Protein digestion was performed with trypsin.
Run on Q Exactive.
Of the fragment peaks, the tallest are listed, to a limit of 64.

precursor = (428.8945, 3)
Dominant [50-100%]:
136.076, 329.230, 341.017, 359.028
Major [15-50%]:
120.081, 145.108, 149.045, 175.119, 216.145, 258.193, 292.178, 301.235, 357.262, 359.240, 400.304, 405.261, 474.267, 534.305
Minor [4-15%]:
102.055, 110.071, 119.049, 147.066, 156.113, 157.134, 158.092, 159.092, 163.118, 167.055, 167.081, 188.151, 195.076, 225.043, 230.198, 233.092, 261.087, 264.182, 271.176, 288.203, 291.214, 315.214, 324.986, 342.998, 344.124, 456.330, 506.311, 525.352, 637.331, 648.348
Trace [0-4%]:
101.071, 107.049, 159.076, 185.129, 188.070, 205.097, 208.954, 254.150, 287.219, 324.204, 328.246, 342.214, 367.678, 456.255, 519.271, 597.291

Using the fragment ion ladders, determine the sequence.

Precursor at m/z 428.8945 and 3+, hence neutral mass 1283.662 Da.

y fragments, read from the C-terminus, starting with one water and one proton (19.018):
y1 175.119: +156.101 = R
y2 288.203: +113.084 = L/I
y3 359.240: +71.037 = A
y4 474.267: +115.027 = D
y5 637.331: +163.064 = Y
MH+ minus the last y ion: 647.34 = a gap that this step does not resolve

b ladder, read from the N-terminal end, beginning with a proton (1.007):
b1 292.178: +291.171 = F with the terminal +144.10
b2 405.261: +113.083 = L/I
b3 534.305: +129.044 = E
b4 648.348: +114.043 = N

Peptide match [iTRAQ4plex]-FLENYDAIR; calc. mass 1283.663 Da. The steps do not tell L from I, so the letters chosen there are not shown by the ladders.

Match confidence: very high
Fragment ions: 102.055 [imm. E], 120.081 [imm. F], 136.076 [imm. Y], 145.108 [intact tag], 158.092 [y1-NH3], 175.119 [y1], 264.182 [a1], 271.176 [y2-NH3], 288.203 [y2], 292.178 [b1], 342.214 [y3-NH3], 359.240 [y3], 367.678 [y6-NH3(2+)], 405.261 [b2], 456.255 [y4-H2O], 474.267 [y4], 506.311 [a3], 534.305 [b3], 637.331 [y5], 648.348 [b4]